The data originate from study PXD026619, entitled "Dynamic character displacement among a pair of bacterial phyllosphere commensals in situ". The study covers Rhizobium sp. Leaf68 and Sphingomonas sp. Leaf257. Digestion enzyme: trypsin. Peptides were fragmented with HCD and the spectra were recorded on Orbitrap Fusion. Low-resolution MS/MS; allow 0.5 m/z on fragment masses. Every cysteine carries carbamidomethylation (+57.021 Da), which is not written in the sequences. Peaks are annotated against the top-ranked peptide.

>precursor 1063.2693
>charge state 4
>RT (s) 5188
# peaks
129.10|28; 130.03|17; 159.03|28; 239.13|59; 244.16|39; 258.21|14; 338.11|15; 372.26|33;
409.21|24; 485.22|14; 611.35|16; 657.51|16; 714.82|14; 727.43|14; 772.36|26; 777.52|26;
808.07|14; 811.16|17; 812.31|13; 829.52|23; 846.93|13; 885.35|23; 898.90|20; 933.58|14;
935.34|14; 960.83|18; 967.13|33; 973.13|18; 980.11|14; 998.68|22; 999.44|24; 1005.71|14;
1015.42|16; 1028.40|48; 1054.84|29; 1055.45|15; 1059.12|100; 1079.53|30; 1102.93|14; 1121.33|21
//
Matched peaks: {"parent-H2O^4": 1059.12, "b2": 239.13, "y2": 244.16, "y3": 372.26, "y29^3": 1079.53, "y1-H2O": 129.10, "W immonium": 159.03, "b7": 772.36, "y6": 777.52, "b4": 409.21, "y26^3": 998.68, "y24^3": 960.83, "b9": 1015.42, "y10^2": 611.35, "b3": 338.11, "b15^2": 714.82, "y4": 485.22, "b21^2": 1102.93, "y8": 1005.71}
Candidates, best first:
1) HTVATFDGWGGQGGGVEIDYRPVHDYTLTDDIEYIKPK - 99%
Modified residues: none
Chemical formula: C192H281N49O61
Precursor mass error: +2.1 ppm
Backbone bonds with an ion: 15 of 37
Precursor neutral mass: 4249.048 Da
Residues whose order the peaks leave open: H1-T2, T5-D7, G8-W9, G10-Q12, V16-R21, P22-L28, T29-D30, D31-I32, E33-Y34, P37-K38